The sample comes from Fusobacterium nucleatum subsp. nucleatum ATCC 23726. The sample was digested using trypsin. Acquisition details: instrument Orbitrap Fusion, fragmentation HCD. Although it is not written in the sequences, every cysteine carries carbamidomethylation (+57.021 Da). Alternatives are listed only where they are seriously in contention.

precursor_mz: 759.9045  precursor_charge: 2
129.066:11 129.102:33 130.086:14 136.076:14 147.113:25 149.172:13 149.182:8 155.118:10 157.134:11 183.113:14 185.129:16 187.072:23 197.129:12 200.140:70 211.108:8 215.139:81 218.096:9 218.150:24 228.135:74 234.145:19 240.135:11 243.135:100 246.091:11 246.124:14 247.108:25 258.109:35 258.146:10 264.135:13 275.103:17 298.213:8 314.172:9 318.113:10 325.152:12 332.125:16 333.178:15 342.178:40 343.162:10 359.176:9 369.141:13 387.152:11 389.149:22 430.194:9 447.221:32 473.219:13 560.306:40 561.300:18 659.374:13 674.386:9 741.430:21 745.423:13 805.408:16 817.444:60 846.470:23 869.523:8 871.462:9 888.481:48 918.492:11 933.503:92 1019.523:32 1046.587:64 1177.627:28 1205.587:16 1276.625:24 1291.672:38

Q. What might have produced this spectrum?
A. NLNMLSTALREEK (near certain)

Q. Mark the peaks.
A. y1-H2O+ = 129.102 | y1-NH3+ = 130.086 | y1+ = 147.113 | a2+ = 200.140 | b2-NH3+ = 211.108 | b2+ = 228.135 | y2-H2O+ = 258.146 | b3-NH3+ = 325.152 | b3+ = 342.178 | internal LNM = 359.176 | b4+ = 473.219 | y4+ = 561.300 | y5+ = 674.386 | y6+ = 745.423 | y7+ = 846.470 | y8+ = 933.503 | y9+ = 1046.587 | y10+ = 1177.627 | y11+ = 1291.672

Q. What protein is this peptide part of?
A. Endonuclease MutS2 (mutS2, Q8RIK8), residues 607 to 619.

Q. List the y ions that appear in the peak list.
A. y1, y4, y5, y6, y7, y8, y9, y10 and y11.

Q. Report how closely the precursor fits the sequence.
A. Referenced to the computed m/z of 759.9009, the error is +4.8 ppm.